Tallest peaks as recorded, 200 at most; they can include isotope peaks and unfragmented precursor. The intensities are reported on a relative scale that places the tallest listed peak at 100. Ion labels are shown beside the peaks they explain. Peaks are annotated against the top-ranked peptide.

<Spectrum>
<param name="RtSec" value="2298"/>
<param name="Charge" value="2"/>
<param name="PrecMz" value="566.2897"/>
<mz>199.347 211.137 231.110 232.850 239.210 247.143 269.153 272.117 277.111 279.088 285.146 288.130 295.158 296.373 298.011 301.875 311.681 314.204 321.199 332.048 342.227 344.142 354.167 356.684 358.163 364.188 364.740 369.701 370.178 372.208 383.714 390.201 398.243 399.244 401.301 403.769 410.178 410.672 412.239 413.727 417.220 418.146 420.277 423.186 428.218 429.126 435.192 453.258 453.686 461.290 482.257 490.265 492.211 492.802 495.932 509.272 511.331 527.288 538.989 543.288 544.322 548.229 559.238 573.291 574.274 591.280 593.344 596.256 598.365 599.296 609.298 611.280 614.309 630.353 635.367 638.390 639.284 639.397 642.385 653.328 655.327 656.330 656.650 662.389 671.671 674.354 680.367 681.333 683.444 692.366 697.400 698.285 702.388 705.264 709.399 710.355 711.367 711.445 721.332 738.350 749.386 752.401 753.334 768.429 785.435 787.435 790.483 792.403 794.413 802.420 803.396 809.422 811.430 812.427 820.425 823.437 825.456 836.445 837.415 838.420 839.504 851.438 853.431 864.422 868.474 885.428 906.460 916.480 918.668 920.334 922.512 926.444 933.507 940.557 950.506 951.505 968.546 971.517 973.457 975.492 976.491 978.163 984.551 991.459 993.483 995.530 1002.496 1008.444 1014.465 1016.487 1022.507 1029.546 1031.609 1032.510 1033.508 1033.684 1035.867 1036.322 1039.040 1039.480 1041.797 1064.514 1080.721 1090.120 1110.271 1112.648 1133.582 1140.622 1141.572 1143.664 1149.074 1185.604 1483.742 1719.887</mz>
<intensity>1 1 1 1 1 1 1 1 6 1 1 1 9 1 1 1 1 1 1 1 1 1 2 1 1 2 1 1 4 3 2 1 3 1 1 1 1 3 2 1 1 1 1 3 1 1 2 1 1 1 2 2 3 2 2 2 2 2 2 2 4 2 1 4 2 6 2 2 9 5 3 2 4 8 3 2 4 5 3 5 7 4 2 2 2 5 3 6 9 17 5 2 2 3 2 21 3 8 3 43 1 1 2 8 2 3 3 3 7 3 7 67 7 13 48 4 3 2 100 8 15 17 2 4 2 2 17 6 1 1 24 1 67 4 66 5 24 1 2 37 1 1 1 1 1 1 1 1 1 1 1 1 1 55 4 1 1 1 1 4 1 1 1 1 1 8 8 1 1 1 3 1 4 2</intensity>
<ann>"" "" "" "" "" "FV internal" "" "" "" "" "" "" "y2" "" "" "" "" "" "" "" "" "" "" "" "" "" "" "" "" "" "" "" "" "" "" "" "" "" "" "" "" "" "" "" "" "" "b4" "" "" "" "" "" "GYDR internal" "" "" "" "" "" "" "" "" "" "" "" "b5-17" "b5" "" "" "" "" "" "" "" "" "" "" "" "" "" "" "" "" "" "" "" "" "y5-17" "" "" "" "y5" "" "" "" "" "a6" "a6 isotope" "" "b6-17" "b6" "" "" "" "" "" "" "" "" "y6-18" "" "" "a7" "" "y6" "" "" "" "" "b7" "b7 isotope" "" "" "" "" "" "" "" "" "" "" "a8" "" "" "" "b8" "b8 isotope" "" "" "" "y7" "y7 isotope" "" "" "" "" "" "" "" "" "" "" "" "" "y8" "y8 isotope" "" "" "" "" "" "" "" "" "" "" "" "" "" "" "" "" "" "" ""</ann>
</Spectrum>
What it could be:
1. VGYDRFVLY [0.99]
Mods: none
Molecular formula: C55H78N12O14
Precursor mass error: -9.9 ppm
Share of listed intensity explained: 48%
Cleavages seen: 8 of 8
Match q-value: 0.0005
Measured neutral mass: 1130.565 Da

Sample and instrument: The sample under study is from Homo sapiens. The peptides under study were measured in the absence of a protease digestion step. For these measurements the instrument was Bruker Daltonics timsTOF series.